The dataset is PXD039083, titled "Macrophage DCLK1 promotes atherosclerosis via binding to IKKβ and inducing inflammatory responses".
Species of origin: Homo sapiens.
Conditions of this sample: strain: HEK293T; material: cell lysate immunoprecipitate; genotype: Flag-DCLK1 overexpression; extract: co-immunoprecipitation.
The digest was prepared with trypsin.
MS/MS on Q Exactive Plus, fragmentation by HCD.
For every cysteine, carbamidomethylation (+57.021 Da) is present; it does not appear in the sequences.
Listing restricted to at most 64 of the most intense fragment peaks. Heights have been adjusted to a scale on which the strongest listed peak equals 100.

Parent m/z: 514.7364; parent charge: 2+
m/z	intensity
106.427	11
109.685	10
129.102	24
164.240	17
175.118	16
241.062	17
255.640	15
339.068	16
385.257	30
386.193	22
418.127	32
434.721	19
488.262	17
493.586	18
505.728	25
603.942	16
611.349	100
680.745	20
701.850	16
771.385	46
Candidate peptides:
  CPCPEPLR - near certain
Formula: C42H69N13O13S2
Error: +0.3 ppm
Bonds covered: 5 of 7
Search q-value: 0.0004
Species: Homo sapiens
Neutral mass: 1027.458 Da
Order not fixed by the main ion series: P4-E5, P6-L7
Fragment ions: y1 175.118 | y3 385.257 | y6(2+) 386.193 | b3 418.127 | y7(2+) 434.721 | parent-H2O(2+) 505.728 | y5 611.349 | y6 771.385